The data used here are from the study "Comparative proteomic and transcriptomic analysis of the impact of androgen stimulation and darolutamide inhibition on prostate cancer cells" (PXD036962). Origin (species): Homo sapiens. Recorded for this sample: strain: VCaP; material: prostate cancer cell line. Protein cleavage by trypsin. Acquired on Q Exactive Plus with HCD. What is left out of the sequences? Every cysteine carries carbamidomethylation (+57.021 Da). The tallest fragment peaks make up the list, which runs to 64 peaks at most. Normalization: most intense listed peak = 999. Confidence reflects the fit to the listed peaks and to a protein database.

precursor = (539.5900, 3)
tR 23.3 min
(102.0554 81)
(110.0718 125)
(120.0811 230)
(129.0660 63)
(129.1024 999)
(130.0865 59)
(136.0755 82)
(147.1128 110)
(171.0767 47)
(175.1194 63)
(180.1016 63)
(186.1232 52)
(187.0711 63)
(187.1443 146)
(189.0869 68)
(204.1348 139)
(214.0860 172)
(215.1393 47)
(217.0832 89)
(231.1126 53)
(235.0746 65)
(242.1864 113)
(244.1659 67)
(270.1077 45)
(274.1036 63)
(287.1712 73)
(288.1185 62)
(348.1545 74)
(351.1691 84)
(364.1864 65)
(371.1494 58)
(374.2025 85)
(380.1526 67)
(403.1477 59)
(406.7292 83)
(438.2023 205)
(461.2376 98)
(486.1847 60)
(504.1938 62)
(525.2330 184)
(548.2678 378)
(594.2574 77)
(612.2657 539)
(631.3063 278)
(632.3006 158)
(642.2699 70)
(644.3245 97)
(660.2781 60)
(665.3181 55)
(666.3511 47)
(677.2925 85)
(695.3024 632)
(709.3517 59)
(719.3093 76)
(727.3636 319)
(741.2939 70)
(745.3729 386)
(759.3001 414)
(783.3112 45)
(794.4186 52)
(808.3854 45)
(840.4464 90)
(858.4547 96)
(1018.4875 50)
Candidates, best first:
1. LKSEGETIM[Oxidation]SSSM[Oxidation]GK - 99%
Chemical formula: C64H113N17O27S2
Theoretical neutral mass: 1615.7433 Da
Error: +3.0 ppm
Cleavages seen: 10 of 14
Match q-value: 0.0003
Measured neutral mass: 1615.748 Da
Fragment annotation:
ion	m/z
immonium E	102.0554
y1-H2O	129.1024
y1-NH3	130.0865
y1	147.1128
y2-H2O	186.1232
y2	204.1348
b2	242.1864
int(GET-H2O)	270.1077
int(SEG)	274.1036
y3-CH4SO	287.1712
int(GET)	288.1185
y7-CH4SO^2	348.1545
y3	351.1691
b7-H2O^2	364.1864
y7-H2O^2	371.1494
y4-CH4SO	374.2025
y7^2	380.1526
int(SEGE)	403.1477
y4	438.2023
y5-CH4SO	461.2376
y5	525.2330
y6-CH4SO	548.2678
y6-H2O	594.2574
y6	612.2657
b6	644.3245
y7-CH4SO	695.3024
b7-H2O	727.3636
y7-H2O	741.2939
b7	745.3729
y7	759.3001
y8-CH4SO	808.3854
b8-H2O	840.4464
b8	858.4547